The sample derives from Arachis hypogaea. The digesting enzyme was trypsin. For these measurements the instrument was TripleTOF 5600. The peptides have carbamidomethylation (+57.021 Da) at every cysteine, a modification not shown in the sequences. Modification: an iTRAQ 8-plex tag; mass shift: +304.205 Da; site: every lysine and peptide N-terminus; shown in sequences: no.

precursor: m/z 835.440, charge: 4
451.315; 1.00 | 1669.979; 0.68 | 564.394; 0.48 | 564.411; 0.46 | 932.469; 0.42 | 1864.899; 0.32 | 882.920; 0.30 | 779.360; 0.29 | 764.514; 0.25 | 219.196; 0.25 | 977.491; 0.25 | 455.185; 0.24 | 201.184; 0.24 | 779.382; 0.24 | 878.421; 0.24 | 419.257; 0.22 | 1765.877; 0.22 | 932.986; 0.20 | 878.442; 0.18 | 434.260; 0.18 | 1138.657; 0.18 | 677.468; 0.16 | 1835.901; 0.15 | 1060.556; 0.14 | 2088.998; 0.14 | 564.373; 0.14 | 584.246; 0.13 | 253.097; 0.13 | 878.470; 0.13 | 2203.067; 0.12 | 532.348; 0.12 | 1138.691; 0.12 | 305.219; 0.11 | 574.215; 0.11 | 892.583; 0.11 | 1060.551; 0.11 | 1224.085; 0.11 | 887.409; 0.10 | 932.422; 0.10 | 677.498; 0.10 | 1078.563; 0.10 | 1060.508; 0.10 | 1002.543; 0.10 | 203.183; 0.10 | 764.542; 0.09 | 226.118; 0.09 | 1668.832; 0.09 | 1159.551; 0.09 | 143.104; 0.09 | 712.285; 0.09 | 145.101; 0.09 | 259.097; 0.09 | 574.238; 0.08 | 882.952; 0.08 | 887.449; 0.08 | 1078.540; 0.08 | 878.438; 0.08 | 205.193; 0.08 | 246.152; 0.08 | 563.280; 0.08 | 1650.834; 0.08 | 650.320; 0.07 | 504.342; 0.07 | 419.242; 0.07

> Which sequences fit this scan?
EESEVVTITGYHDVPQNDEQSLLK, probability 0.99

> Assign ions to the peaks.
m/z 434.260: b1+
m/z 451.315: y1+
m/z 455.185: int(PQND)
m/z 564.394: y2+
m/z 650.320: b3+
m/z 677.498: y3+
m/z 712.285: int(PQNDEQ)
m/z 764.514: y4+
m/z 779.382: b4+
m/z 878.442: b5+
m/z 882.920: b13++
m/z 892.583: y5+
m/z 932.469: b14++
m/z 977.491: b6+
m/z 1060.551: b7-H2O+
m/z 1078.563: b7+
m/z 1159.551: b18++
m/z 1224.085: b19++
m/z 2088.998: b16+
m/z 2203.067: b17+

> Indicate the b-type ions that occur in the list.
b1, b3, b4, b5, b6, b7, b13, b14, b16, b17, b18 and b19.

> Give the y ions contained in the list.
y1, y2, y3, y4 and y5.